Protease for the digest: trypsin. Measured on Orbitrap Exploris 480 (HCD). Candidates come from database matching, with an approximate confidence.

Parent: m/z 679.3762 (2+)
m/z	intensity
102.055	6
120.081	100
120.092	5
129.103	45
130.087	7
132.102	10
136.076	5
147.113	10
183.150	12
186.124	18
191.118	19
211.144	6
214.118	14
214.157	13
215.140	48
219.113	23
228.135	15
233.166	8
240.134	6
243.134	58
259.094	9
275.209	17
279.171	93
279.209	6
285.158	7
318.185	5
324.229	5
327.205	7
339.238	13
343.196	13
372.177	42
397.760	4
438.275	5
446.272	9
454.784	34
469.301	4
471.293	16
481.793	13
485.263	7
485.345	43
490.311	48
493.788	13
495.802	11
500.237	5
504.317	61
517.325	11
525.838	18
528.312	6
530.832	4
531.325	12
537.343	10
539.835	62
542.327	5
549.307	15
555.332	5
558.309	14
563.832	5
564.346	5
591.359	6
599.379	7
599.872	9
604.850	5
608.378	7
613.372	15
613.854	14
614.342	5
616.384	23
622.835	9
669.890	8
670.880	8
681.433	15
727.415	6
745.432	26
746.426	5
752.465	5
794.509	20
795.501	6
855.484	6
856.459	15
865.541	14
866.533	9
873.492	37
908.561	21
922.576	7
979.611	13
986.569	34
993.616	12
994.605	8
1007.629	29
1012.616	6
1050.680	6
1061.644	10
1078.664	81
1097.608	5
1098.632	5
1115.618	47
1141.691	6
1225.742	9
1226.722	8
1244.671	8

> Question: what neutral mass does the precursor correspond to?
Using (m/z − 1.00728) × 2, the mass is 1356.738 Da.

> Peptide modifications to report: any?
No modification to report.

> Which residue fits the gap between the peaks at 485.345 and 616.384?
gap=131.039; residue=methionine (M); residue mass=131.040

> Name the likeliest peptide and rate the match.
LEELQEMPIKK
Chance of being right: 99%

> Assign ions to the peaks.
E immonium = 102.06; y_1-H2O = 129.10; y_1-NH3 = 130.09; y_1 = 147.11; a_2 = 215.14; b_2 = 243.13; y_2 = 275.21; internal-PIK = 339.24; b_3 = 372.18; b_4 = 485.26; y_4 = 485.35; y_8++ = 493.79; internal-EELQ = 500.24; y_9-H2O++ = 549.31; y_9++ = 558.31; y_5 = 616.38; y_10++ = 622.84; y_6-H2O = 727.42; y_6 = 745.43; y_7-H2O = 855.48; y_7-NH3 = 856.46; y_7 = 873.49; y_8 = 986.57; y_9-H2O = 1097.61; y_9 = 1115.62; y_10 = 1244.67

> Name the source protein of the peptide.
Small ribosomal subunit protein uS19 (rps19, Q6LX07, Methanococcus maripaludis), residues 38 to 48.

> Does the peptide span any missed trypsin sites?
1, after K10.

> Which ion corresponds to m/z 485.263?
The ion observed at m/z 485.263 is b_4. It represents the first 4 residues (LEEL), charge 1+.

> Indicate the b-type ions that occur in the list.
b2, b3 and b4.